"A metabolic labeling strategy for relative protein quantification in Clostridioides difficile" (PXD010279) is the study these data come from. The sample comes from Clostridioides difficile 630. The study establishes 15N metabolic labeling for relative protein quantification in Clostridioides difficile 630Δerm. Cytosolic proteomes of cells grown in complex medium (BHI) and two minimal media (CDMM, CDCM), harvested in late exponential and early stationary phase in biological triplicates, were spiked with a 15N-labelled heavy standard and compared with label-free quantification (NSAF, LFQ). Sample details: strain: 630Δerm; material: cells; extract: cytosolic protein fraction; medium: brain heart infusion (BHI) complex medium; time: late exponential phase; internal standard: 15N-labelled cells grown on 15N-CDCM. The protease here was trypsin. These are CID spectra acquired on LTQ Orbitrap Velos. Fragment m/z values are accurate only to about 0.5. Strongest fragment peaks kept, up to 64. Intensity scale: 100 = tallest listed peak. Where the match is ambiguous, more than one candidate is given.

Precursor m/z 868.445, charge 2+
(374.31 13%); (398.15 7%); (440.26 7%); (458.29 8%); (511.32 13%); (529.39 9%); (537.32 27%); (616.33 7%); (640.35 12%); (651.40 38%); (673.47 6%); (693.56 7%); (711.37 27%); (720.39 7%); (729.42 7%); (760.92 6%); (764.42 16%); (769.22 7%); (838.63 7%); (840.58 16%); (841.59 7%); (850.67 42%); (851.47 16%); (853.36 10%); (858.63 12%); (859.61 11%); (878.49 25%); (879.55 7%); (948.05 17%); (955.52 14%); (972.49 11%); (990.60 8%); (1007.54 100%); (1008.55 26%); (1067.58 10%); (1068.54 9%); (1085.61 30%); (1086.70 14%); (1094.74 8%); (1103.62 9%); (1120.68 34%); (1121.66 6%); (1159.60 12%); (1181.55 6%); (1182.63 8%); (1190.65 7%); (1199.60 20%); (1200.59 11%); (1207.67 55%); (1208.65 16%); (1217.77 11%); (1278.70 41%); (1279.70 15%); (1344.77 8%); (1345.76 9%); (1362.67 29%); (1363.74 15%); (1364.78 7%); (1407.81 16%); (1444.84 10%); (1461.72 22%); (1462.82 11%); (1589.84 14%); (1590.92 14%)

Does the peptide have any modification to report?
Nope.

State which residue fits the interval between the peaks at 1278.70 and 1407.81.
Delta = 129.11; match: glutamate (E) (residue mass 129.04).

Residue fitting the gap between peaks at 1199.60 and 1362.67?
Gap: 163.07 | Match: tyrosine (Y) | Residue mass: 163.06

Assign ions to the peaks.
y3+ +VQK (374.31), y4+ +Y (537.32), y5+ +N (651.40), y6+ +L (764.42), y7+ +N (878.49), y8+ +E (1007.54), y9+ +I (1120.68), y10+ +S (1207.67), y11+ +A (1278.70), y12+ +E (1407.81), y13++ +L (760.92), b5+ (458.29), b6+ +A (529.39), b7+ +S (616.33), b8+ +I (729.42), b10+ +EN (972.49), b11+ +L (1085.61), b12+ +N (1199.60), b13+ +Y (1362.67), b14+ +V (1461.72), b15+ +Q (1589.84), y8-NH3+ (990.60), y9-NH3+ (1103.62), y10-NH3+ (1190.65), b5-H2O+ (440.26), b6-H2O+ (511.32), b8-H2O+ (711.37), b10-NH3+ (955.52), b11-H2O+ (1067.58), b12-H2O+ (1181.55), b12-NH3+ (1182.63), b13-H2O+ (1344.77), y7+ isotope (879.55), y8+ isotope (1008.55), b11+ isotope (1086.70), y9+ isotope (1121.66), b12+ isotope (1200.59), y10+ isotope (1208.65), y11+ isotope (1279.70), b13+ isotope (1363.74), b14+ isotope (1462.82), b15+ isotope (1590.92)

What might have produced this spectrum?
SGALEASIENLNYVQK - confident, 99%

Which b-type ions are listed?
b5, b6, b7, b8, b10, b11, b12, b13, b14 and b15.

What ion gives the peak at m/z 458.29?
Ion b5+ is the peak at m/z 458.29: the first 5 residues (SGALE), charge 1+.

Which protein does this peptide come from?
NAD-dependent malic enzyme (CD630_10050, Q18AK8), residues 221 to 236.